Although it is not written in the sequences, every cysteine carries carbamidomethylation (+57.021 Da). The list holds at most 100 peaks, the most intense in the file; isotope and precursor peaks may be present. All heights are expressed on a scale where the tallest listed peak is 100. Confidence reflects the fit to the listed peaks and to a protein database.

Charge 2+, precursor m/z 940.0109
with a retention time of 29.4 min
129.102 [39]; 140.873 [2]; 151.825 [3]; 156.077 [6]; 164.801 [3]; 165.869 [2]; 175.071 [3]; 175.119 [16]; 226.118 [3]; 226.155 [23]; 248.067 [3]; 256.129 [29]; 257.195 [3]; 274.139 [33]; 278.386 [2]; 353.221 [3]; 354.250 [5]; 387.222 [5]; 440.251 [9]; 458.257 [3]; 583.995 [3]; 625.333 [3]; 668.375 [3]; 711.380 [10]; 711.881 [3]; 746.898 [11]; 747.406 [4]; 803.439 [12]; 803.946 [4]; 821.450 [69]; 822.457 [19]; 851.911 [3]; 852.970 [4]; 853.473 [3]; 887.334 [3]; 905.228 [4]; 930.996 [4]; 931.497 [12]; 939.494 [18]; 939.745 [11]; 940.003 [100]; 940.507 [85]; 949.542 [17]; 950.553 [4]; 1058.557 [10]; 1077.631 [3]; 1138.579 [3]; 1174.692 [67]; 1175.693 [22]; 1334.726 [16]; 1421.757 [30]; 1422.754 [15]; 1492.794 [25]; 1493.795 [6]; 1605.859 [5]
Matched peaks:
y1 +R 175.119
y5 625.333
y7 +PV 821.450
y8 +K 949.542
y9 +K 1077.631
y10 +P 1174.692
y11 +C 1334.726
y12 +S 1421.757
y12^2 711.380
y13 +A 1492.794
y13^2 746.898
y14 +L 1605.859
y14^2 803.439
y15^2 +V 852.970
b2 +SS 175.071
b3 +V 274.139
b4 +L 387.222
b5 +A 458.257
b10 1058.557
b3-H2O 256.129
b5-H2O 440.251
b11-NH3 1138.579
precursor-H2O^2 930.996
precursor-NH3^2 931.497
precursor^2 940.003
int(PK) 226.155
int(SC) 248.067
int(KK) 257.195
int(PKK) 354.250
y12^2+i 711.881
y13^2+i 747.406
y14^2+i 803.946
y7+i 822.457
y15^2+i 853.473
precursor^2+i 940.507
y8+i 950.553
y10+i 1175.693
y12+i 1422.754
y13+i 1493.795
Leading candidate: SSVLASCPKKPVSSYLR
Reliability: very high, 99%
PTMs: only the fixed ones
Intensity explained: 87%
Bonds covered: 11 of 16
From protein: Transcription factor A, mitochondrial (TFAM, Q00059)
Location: 43-59
Organism: Homo sapiens
Order not shown by the fragments: P11-V12, S13-L16

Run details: Sampled organism(s): Homo sapiens. Conditions of this sample: clinical group: rheumatoid arthritis; material: CD14+ monocytes; method: LC-MS/MS Q Exactive. Method used for fragmentation: HCD.